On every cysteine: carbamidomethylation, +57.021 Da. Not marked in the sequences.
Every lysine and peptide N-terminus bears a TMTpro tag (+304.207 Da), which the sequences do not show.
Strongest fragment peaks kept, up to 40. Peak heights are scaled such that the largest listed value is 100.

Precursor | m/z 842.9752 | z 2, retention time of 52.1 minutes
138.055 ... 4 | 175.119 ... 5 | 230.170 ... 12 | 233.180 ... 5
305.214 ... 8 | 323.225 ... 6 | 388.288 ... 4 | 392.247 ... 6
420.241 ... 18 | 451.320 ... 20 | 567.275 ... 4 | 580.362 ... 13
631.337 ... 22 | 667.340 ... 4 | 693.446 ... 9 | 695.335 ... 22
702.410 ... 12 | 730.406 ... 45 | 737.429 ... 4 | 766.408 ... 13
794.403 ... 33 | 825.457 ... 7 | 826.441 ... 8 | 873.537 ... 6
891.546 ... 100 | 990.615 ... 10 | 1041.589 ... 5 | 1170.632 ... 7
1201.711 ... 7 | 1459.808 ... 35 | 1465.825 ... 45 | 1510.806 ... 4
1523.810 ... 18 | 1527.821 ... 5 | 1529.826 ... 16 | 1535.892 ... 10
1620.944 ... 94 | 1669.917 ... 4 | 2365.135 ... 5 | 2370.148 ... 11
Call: DM(ox)QVPTIEK
Estimated confidence: high, 99%
Formula: C61[13C]14H127N13[15N]4O23S; Calculated monoisotopic mass: 1683.9363 Da; Error: -0.2 ppm; Share of listed intensity explained: 53%; Species: Rattus norvegicus; Order not shown by the fragments: P5-T6
Ions assigned: 891.55 -> y5 | 730.41 -> b4-CH4SO | 794.40 -> b4 | 695.34 -> b3 | 631.34 -> b3-CH4SO | 451.32 -> y1 | 420.24 -> b1 | 580.36 -> y2 | 766.41 -> a4 | 990.62 -> y6 | 693.45 -> y3 | 305.21 -> cleaved tag | 1201.71 -> y8-CH4SO | 1170.63 -> b8-CH4SO | 392.25 -> a1 | 873.54 -> y5-H2O | 1041.59 -> b7-CH4SO | 667.34 -> a3 | 567.28 -> b2

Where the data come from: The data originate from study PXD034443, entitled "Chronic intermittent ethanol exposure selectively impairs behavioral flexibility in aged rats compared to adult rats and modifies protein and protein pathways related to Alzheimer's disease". Organism(s): Rattus norvegicus. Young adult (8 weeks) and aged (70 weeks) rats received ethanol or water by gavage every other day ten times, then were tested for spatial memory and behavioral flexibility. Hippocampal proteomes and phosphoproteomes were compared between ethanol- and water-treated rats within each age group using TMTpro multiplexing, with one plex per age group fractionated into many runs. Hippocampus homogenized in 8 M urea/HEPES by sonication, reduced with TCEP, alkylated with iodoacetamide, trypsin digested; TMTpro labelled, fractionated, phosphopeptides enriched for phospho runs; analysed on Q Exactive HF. The sample: material: hippocampus; time: young adult (8 weeks old at start); tmt mix: ethanol gavage and water gavage rats; fraction: 21. The proteins underwent trypsin digestion. MS instrument: Q Exactive HF.